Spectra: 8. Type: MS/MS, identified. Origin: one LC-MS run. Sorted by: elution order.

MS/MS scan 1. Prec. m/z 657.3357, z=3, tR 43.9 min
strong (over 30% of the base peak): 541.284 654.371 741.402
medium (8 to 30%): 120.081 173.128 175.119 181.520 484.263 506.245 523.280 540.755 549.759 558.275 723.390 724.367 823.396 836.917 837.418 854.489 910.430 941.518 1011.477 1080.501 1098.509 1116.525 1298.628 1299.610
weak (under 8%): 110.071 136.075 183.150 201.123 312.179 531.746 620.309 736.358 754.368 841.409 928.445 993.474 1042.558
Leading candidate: LPSPQGSSSSTSLSLGTAHR
Reliability: very high, 98%
Calculated mass: 1968.9865 Da
Precursor mass error: -0.6 ppm
Order not shown by the fragments: L1-S3, P4-Q5, G6-S8, T17-A18
Annotated peaks:
y5	541.28
y7	741.40
y6	654.37
b12-H2O	1098.51
y1	175.12
y9	941.52
y8	854.49
b11-H2O	1011.48
y4	484.26
b12	1116.53
y17(2+) iso1	837.42
int SL-CO	173.13
b5	523.28
b10-H2O	910.43
y17(2+)	836.92
b14-H2O	1298.63
b14-NH3	1299.61
b9-H2O	823.40
y7-H2O	723.39
y15(2+)	724.37
y10	1042.56
b8-H2O	736.36
b10	928.45
a2	183.15
y2	312.18
int SL	201.12
b9	841.41
immonium H	110.07
b8	754.37

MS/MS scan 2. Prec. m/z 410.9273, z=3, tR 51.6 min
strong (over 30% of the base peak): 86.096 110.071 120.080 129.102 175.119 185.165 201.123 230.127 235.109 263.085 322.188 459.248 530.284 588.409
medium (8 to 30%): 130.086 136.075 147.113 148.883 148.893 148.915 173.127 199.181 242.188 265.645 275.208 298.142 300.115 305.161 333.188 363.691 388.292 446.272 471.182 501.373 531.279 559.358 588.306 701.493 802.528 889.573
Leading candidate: LVESTISLLKK
Reliability: very high, 99%
Calculated mass: 1229.7595 Da
Precursor mass error: +0.5 ppm
Order not shown by the fragments: L1-E3, S4-T5
Annotated peaks:
immonium L/I	86.10
b5	530.28
y1-H2O	129.10
y5	588.41
a2	185.17
y2	275.21
y8	889.57
y1	147.11
y4	501.37
y3	388.29
y6	701.49
y1-NH3	130.09

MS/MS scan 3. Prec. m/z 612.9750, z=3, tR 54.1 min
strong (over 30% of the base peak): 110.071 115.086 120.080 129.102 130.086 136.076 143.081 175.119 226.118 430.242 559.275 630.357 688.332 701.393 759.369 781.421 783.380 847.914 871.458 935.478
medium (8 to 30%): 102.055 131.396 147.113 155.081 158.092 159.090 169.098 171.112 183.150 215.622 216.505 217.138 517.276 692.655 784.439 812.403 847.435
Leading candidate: APGLLSGNAPAEAEEPSAR
Reliability: high, 90%
Calculated mass: 1835.9014 Da
Precursor mass error: +1.0 ppm
Order not shown by the fragments: A1-P2, L4-A9, P10-E12, P16-A18
Annotated peaks:
y1	175.12
y4	430.24
y5	559.28
y7	759.37
b9	781.42
b3	226.12
y6	688.33
immonium E	102.06
b2	169.10
y1-NH3	158.09
y4(2+)	215.62

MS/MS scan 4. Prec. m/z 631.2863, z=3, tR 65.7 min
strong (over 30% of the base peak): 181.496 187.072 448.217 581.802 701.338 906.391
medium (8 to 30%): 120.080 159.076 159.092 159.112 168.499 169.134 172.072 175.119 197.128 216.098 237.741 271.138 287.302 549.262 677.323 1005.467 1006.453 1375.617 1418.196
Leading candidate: DAVTAGADWVNDQTGESR
Reliability: high, 90%
Calculated mass: 1890.8344 Da
Precursor mass error: +1.4 ppm
Order not shown by the fragments: D1-A2, V3-W9, N11-D12, G15-S17
Annotated peaks:
y8	906.39
b2	187.07
y4	448.22
y5	549.26
immonium W	159.09
y9	1005.47
y6	677.32
a2	159.08
y4-NH3(2+)	216.10
y1	175.12

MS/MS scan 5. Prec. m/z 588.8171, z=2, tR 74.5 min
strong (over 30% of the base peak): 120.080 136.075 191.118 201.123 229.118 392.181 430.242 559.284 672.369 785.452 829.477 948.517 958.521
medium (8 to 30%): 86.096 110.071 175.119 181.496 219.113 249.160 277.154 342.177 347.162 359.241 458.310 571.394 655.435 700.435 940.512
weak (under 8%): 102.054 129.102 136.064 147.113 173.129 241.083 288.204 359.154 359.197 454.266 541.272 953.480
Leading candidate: DLYILEAPSR
Reliability: very high, 99%
Calculated mass: 1175.6186 Da
Precursor mass error: +0.9 ppm
Order not shown by the fragments: D1-L2, A7-S9
Annotated peaks:
y6	672.37
immonium Y	136.08
y7	785.45
y5	559.28
a2	201.12
y4	430.24
y8	948.52
b2	229.12
b3	392.18
immonium L/I	86.10
int LY-CO	249.16
y1	175.12
y3-NH3	342.18
int LY	277.15
y5-H2O	541.27
immonium E	102.05
Further peaks fit a co-eluting peptide: AFEEELVALR, 2+, precursor 588.82. Ions: b2 219.11, y2 288.20, y3 359.24, y4 458.31, y5 571.39, y6 700.44, y7 829.48, y8 958.52

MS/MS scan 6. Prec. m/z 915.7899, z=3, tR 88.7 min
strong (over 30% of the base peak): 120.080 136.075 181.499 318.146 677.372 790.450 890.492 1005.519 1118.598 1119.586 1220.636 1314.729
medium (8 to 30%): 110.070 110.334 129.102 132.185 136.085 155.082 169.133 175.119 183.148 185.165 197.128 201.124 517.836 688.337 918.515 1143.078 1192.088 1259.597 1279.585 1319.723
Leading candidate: YQKLEGEC[Carbamidomethyl]TVAFVTSNQLGGFLQR
Reliability: high, 90%
Calculated mass: 2744.3592 Da
Precursor mass error: -4.1 ppm
Order not shown by the fragments: Y1-A11, S15-N16, G19-Q23
Annotated peaks:
y11	1220.64
y6	677.37
immonium Y	136.08
immonium F	120.08
y10	1119.59
y7	790.45
y1	175.12
y12	1319.72
y8	918.52
b11	1279.59
int TV	201.12

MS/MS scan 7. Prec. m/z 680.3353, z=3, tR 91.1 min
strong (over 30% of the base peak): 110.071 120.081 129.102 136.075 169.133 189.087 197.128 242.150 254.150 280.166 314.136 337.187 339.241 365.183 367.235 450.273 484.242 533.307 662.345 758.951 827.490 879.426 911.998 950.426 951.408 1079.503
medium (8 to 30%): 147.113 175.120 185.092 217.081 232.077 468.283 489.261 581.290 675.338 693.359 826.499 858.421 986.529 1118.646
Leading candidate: AC[Carbamidomethyl]LFAVGAGLEAGEAQAFEK
Reliability: high, 90%
Calculated mass: 2037.9830 Da
Precursor mass error: +0.5 ppm
Order not shown by the fragments: A1-C2, L3-V6, G7-L10, E11-A12, G13-E14, A15-E19
Annotated peaks:
y8	879.43
b6	662.35
immonium F	120.08
y10	1079.50
y1-H2O	129.10
int AGL	242.15
y1	147.11
y6	693.36
b2	232.08

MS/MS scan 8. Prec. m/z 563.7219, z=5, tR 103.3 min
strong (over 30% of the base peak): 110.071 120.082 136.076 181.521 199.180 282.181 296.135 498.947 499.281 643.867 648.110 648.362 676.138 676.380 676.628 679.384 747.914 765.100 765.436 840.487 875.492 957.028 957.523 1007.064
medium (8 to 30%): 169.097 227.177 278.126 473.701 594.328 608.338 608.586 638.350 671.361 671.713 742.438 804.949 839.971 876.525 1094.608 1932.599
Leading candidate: LLSAHPALVYAALHAVYLLGSPRPER
Reliability: high, 90%
Calculated mass: 2813.5705 Da
Precursor mass error: +0.9 ppm
Order not shown by the fragments: S3-H5, P6-L8, A12-L13, Y17-R26
Annotated peaks:
y17(2+) iso1	957.52
y13(2+)	747.91
a2	199.18
y12(2+)	679.38
y13(3+) iso1	499.28
y17(2+)	957.03
immonium H	110.07
y11(2+)	643.87
y13(3+)	498.95
y16(2+)	875.49
int PAL	282.18
int SAH	296.14
immonium Y	136.08
y21(3+)	765.10
y17(3+)	638.35
y15(2+)	839.97
y18(3+)	671.36
b2	227.18
int PA	169.10
y10(2+)	594.33
int SAH-H2O	278.13

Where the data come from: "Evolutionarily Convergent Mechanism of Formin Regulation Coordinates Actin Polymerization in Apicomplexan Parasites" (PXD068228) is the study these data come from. Organism: Toxoplasma gondii ME49. Sample details: strain: ME49; extract: in-gel tryptic digest. The peptides come from proteins digested with trypsin. Instrument for these spectra: Orbitrap Eclipse.